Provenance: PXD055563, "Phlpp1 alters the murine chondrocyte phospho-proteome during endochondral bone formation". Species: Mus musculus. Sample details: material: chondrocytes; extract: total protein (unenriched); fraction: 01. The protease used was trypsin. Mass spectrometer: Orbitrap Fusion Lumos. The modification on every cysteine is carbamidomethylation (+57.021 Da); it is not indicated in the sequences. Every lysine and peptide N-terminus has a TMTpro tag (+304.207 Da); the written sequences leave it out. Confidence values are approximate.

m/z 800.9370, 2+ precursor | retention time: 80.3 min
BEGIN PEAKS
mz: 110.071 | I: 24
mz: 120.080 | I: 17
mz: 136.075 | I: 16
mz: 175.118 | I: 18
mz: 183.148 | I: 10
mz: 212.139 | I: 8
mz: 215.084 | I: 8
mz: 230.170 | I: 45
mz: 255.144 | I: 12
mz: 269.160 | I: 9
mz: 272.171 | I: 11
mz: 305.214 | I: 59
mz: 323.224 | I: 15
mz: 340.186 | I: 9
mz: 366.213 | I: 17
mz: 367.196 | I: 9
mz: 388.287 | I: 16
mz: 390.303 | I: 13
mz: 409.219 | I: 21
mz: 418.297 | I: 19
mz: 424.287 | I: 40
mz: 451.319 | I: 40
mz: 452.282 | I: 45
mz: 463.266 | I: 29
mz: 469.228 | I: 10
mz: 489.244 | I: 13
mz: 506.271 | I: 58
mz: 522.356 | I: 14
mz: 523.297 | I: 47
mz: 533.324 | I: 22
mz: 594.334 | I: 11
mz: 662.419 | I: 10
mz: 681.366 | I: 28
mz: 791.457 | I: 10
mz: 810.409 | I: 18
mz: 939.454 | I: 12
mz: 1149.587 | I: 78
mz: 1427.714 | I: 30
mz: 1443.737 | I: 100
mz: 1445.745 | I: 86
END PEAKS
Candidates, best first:
1) FPLEESAPPGPR (99%)
Mods: only the fixed ones | Molecular formula: C67[13C]7H114N16[15N]2O21 | Theoretical neutral mass: 1599.8581 Da | Backbone bonds with an ion: 8 of 11 | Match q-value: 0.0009 | Precursor neutral mass: 1599.859 Da
Fragment ions: 175.118 [y1], 272.171 [y2], 523.297 [y5], 594.334 [y6], 681.366 [y7], 810.409 [y8], 939.454 [y9], 1149.587 [y11], 452.282 [b1], 662.419 [b3], 791.457 [b4], 255.144 [y2-NH3], 409.219 [y4-NH3], 506.271 [y5-NH3], 424.287 [a1], 340.186 [int(PLE)], 469.228 [int(PLEE)], 120.080 [imm. F], 305.214 [intact tag]